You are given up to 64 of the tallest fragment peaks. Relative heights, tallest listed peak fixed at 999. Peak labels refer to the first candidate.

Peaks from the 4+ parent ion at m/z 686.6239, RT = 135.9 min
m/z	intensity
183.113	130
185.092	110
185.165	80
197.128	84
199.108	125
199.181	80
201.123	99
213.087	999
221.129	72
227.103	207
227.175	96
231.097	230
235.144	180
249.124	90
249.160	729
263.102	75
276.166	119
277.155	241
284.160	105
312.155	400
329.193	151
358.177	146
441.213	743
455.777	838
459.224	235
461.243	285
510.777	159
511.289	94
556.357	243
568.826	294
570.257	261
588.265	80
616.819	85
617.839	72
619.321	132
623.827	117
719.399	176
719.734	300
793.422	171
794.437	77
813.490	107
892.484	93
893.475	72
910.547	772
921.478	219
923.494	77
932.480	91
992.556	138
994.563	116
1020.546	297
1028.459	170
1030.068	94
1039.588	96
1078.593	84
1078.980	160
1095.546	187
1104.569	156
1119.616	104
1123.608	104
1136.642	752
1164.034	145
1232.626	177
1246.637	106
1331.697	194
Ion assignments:
329.19  y3 +PGR
556.36  y5 +VK
813.49  y8 +GSI
910.55  y9 +P
455.78  y9^2
1039.59  y10 +E
1136.64  y11 +P
568.83  y11^2
1030.07  y19^2
1078.59  y20^2 +P
719.40  y20^3
277.16  b2 +YL
511.29  y10-H2O^2
1119.62  y11-NH3
249.16  a2
312.16  internal PDV
719.73  y20^3 iso1
Likeliest peptide: YLPDVPPDRVIDQVPEPGSIVKPGR
Estimated probability: 90%
Mods: none; Intensity explained: 41%; Protein's organism: Chlorobaculum tepidum; Precursor neutral mass: 2742.466 Da

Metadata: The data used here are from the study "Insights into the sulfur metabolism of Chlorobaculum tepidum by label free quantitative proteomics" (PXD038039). Taxonomy: Chlorobaculum tepidum TLS. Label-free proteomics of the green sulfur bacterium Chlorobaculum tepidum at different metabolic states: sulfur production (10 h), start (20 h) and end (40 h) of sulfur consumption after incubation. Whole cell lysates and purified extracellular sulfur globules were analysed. Sample details: material: whole cell lysate; time: 40 hours post incubation. Digestion was done with trypsin. Fragmentation mode: HCD.